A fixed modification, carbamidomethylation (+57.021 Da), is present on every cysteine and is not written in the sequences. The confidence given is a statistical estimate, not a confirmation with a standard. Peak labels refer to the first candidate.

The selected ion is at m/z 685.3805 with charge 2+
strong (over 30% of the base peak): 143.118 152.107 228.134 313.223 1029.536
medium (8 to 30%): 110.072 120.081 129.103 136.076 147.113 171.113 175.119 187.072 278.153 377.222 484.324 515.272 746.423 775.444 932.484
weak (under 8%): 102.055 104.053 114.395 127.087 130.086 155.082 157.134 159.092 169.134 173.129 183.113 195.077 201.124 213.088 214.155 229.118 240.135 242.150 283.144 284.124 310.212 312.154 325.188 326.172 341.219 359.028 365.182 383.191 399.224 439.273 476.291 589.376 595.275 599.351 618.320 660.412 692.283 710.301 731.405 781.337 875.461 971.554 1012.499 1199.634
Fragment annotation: 175.119 (y1 +R), 484.324 (y3 +K[+68.0262]L), 599.351 (y4 +D), 746.423 (y5 +F), 875.461 (y6 +E), 932.484 (y7 +G), 1029.536 (y8 +P), 515.272 (y8^2), 1199.634 (y10 +GI), 171.113 (b2 +VA), 228.134 (b3 +G), 341.219 (b4 +I), 143.118 (a2), 313.223 (a4), 127.087 (internal PG-CO), 155.082 (internal PG), 187.072 (internal GE), 242.150 (internal AGI), 284.124 (internal PGE), 310.212 (internal K[+68.0262]L), 312.154 (internal DK[+68.0262]), 325.188 (internal GIPG), 102.055 (imm. E), 120.081 (imm. F)
Peptide candidates:
  VAGIPGEFDK[+68.0262]LR, probability 99%
Modifications: crotonylation on K10
Elemental formula: C63H100N16O18
Error: +4.6 ppm
Matched intensity: 60%
Bond coverage: 9 of 11
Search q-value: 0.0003
Source protein: Erythronate-4-phosphate dehydrogenase (pdxB, Q8XCR0)
Position in protein: 329-340
Residues whose order the peaks leave open: V1-A2, K10-L11

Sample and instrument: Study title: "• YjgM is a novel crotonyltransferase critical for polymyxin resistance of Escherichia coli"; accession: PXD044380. Sampled organism(s): Escherichia coli. Experimental condition: material: whole-cell protein; genotype: wild type; extract: crotonyl-lysine peptide enrichment. Peptides were generated by digestion with trypsin. The measurements used Q Exactive as the mass spectrometer and HCD for fragmentation.